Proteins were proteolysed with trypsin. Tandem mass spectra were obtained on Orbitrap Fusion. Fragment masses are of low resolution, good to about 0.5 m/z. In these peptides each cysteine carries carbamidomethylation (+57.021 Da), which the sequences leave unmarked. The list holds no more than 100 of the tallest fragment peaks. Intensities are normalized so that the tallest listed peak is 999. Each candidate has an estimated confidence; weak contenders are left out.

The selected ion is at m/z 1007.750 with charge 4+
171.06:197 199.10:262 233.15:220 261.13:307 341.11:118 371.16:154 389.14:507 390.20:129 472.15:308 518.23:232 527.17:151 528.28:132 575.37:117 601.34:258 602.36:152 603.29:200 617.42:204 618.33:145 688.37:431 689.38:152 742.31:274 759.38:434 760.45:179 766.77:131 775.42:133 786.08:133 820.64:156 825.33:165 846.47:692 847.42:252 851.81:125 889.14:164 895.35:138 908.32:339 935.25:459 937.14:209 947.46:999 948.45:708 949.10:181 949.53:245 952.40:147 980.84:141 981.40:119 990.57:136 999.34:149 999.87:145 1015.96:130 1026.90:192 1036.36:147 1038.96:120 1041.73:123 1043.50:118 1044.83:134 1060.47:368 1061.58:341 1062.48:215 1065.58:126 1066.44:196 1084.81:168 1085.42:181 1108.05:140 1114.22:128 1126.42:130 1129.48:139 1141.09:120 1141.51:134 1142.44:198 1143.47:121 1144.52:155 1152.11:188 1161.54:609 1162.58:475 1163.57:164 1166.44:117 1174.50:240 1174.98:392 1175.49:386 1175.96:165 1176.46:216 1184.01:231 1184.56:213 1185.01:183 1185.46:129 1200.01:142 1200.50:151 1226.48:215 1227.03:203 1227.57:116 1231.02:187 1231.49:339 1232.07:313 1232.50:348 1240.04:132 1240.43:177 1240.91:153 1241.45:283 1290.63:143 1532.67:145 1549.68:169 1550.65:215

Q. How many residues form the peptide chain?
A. 38 residues.

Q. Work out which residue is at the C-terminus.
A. Arginine (R).

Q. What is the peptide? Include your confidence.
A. VVIGGIM[+15.9949]EHIEEAGIHSGDSACSIPYQTLTSAAVETIR (prob. 0.99)

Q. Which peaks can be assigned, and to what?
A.
  947.46 y9
  948.45 y9 isotope
  846.47 y8
  1161.54 y11
  389.14 y3
  1162.58 y11 isotope
  759.38 y7
  688.37 y6
  1060.47 y10
  1232.50 y23++
  742.31 y7-NH3
  199.10 b2
  847.42 y8 isotope
  1174.50 b23-H2O++
  518.23 y4
  1184.01 b23++
  617.42 y5
  171.06 a2
  1231.02 b24-H2O++
  760.45 y7 isotope
  1549.68 y14
  371.16 y3-H2O
  689.38 y6 isotope
  952.40 b9
  980.84 b19++
  775.42 y14++
  1240.04 b24++
  390.20 y3 isotope
  1065.58 b10
  1043.50 y10-NH3

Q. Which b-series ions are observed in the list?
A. b2, b9, b10, b19, b23 and b24.

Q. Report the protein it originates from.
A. Carbamoyl phosphate synthase large chain (carB, Q110M4), residues 778 to 815.

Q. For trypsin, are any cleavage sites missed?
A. No.